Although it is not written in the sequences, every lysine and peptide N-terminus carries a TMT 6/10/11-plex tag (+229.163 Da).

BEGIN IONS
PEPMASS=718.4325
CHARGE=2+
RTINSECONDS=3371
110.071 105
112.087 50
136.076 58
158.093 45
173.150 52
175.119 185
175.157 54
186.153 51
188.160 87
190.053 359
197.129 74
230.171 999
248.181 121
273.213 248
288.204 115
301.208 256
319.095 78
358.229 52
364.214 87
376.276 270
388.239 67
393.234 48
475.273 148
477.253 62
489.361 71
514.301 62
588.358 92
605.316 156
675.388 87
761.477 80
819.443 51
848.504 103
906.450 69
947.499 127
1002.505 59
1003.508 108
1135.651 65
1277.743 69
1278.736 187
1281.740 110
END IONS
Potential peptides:
- ASSLSSGQLK: firm, 99%
Error: +3.9 ppm
Explained intensity: 52%
Cleavages seen: 8 of 9
Source protein: Activity-dependent neuroprotector homeobox protein (ADNP, Q9H2P0)
Observed mass: 1434.850 Da
Peptide ends: one end was not made by the enzyme
Annotated peaks: 230.171 -> whole tag, 273.213 -> a1+, 301.208 -> b1+, 376.276 -> y1+, 388.239 -> b2+, 475.273 -> b3+, 489.361 -> y2+, 588.358 -> b4+, 675.388 -> b5+, 761.477 -> y5+, 819.443 -> b7+, 848.504 -> y6+, 947.499 -> b8+, 1135.651 -> y9+

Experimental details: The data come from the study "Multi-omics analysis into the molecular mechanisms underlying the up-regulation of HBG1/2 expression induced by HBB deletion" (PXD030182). The sample was prepared from Homo sapiens. The study asks how homozygous knockout of HBB in the human erythroid progenitor cell line HUDEP2 leads to up-regulation of HBG1/2 (fetal globin). Wild-type and HBB-knockout cells (three biological replicates each) were compared by ATAC-seq, RNA-seq, TMT-labelled proteomics and TiO2-enriched phosphoproteomics. The sample: strain: HUDEP2; material: cells; mixed conditions: wild type and HBB knockout. Proteins were proteolysed with trypsin. Fragmentation by HCD; spectra measured on LTQ Orbitrap.